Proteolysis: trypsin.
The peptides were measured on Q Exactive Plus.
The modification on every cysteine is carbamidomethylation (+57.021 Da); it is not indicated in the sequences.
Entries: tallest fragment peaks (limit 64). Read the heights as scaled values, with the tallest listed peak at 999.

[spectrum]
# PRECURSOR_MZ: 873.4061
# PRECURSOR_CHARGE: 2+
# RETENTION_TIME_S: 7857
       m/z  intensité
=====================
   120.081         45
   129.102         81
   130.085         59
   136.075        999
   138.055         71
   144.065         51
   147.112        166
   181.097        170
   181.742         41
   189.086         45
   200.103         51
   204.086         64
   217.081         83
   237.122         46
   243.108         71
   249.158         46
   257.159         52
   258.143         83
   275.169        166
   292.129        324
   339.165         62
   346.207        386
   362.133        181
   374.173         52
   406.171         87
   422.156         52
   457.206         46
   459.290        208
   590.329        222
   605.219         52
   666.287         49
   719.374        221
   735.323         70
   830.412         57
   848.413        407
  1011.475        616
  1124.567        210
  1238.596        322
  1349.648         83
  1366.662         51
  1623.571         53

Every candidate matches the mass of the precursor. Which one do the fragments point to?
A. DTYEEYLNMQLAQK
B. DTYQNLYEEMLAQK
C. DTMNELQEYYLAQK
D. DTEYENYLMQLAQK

Selected: B, DTYQNLYEEMLAQK.

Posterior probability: 0.99
Fragment matches: 129.102 y1-H2O | 130.085 y1-NH3 | 136.075 imm(Y) | 147.112 y1 | 189.086 a2 | 200.103 int. AQ | 217.081 b2 | 243.108 int. QN | 257.159 y2-H2O | 258.143 y2-NH3 | 275.169 y2 | 292.129 int. YQ | 346.207 y3 | 362.133 b3-H2O | 374.173 int. EML | 406.171 int. YQN | 422.156 int. YEE | 459.290 y4 | 590.329 y5 | 605.219 b5-NH3 | 719.374 y6 | 735.323 b6 | 830.412 y7-H2O | 848.413 y7 | 1011.475 y8 | 1124.567 y9 | 1238.596 y10 | 1349.648 y11-NH3 | 1366.662 y11